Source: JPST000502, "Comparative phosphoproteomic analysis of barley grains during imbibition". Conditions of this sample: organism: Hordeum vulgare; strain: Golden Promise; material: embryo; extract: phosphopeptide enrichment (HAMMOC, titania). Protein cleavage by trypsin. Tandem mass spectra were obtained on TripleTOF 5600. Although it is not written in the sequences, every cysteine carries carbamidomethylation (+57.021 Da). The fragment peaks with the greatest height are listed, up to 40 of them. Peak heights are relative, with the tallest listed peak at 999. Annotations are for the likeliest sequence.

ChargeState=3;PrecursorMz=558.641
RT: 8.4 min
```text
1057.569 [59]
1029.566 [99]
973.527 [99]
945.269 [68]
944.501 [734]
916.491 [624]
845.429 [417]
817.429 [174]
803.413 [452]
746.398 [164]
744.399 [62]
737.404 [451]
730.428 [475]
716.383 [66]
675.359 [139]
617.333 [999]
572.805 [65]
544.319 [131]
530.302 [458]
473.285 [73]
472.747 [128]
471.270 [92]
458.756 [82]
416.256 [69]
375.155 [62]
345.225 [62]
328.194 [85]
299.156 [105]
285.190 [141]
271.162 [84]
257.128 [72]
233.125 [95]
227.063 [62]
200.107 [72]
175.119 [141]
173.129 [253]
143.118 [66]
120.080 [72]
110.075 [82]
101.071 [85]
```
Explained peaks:
m/z 617.33: y6
m/z 944.50: b9
m/z 730.43: y7
m/z 530.30: y5
m/z 737.40: y14(2+)
m/z 845.43: b8
m/z 173.13: a2
m/z 817.43: a8
m/z 175.12: y1
m/z 472.75: b9(2+)
m/z 471.27: b4
m/z 101.07: Q immonium
m/z 328.19: y3-17
m/z 473.29: y4
m/z 572.81: b11(2+)
m/z 345.23: y3
m/z 1057.57: b10
Top hit: TVNRPYGGVLSGQAVR, 99%
PTMs: none; Formula: C72H120N24O22; Intensity explained: 62%; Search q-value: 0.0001; Residues the ladder does not order: T1-V2, N3-R4, P5-G8, A14-V15